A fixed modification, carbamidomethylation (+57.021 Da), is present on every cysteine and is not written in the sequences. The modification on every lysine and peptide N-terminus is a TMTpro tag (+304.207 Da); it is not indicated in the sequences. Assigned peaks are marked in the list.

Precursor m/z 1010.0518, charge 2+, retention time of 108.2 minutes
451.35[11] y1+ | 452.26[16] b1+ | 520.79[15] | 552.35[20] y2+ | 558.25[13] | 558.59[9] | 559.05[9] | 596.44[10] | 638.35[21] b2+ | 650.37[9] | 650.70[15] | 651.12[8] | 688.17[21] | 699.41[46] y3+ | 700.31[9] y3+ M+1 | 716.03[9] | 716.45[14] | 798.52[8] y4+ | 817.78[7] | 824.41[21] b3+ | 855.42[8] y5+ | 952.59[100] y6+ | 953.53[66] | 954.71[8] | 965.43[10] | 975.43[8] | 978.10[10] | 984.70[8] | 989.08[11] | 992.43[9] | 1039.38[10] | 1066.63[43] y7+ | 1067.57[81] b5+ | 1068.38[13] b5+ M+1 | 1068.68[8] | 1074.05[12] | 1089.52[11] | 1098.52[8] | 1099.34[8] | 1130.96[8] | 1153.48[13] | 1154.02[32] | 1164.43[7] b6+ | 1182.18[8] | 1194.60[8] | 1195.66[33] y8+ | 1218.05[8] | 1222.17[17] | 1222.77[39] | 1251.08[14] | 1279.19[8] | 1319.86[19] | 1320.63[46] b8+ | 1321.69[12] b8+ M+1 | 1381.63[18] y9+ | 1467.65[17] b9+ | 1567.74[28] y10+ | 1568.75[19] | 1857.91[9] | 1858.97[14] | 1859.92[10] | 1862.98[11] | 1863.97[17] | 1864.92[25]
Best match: FWWENPGVFTK - 99%
Modifications: only the fixed ones | Elemental formula: C87[13C]14H141N17[15N]4O22 | Calculated mass: 2018.0911 Da | Share of listed intensity explained: 48% | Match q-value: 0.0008 | Precursor neutral mass: 2018.089 Da | Residues whose order the peaks leave open: none

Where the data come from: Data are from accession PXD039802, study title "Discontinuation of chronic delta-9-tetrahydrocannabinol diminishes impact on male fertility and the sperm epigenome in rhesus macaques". Species: Macaca mulatta. Sample details: run type: fraction series; material: seminal fluid; mixed conditions: pre-THC, moderate THC, heavy THC and post-discontinuation samples plus pooled reference. The protease used was trypsin. Measured on Orbitrap Fusion. Fragment masses are of low resolution, good to about 0.5 m/z.